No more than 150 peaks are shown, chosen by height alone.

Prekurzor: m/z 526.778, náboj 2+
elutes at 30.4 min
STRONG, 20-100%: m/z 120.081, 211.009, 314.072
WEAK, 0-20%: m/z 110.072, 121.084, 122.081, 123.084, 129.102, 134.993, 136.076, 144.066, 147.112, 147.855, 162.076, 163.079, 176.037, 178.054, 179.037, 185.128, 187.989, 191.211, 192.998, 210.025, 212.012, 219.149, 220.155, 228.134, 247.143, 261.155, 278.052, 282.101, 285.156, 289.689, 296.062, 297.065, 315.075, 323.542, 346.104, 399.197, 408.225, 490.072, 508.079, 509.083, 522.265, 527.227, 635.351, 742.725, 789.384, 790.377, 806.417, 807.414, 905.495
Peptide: FVGNLNFNK - 0.95
Calculated mass: 1051.5451 Da
Neutral mass: 1051.541 Da
Specificity: one end was not made by the enzyme
Ion assignments: F immonium (120.081), a2 (219.149), y7 (806.417), y1-H2O (129.102), y7 isotope (807.414), y2 (261.155), y5 (635.351), y3 (408.225), b2 (247.143), F immonium isotope (121.084), y4 (522.265), y7-NH3 (789.384), int. GNLN (399.197), y8 (905.495), y1 (147.112), int. GNL (285.156)

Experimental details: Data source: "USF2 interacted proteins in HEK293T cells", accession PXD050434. The specimen is from Homo sapiens. The sample: strain: HEK293T; material: cells; genotype: overexpression of GFP-USF2; treatment: GFP-Trap pull-down (bait GFP-USF2); extract: GFP-Trap eluate. The peptides result from digestion with trypsin. The mass spectrometer used was Orbitrap Exploris 240, with HCD as the fragmentation method.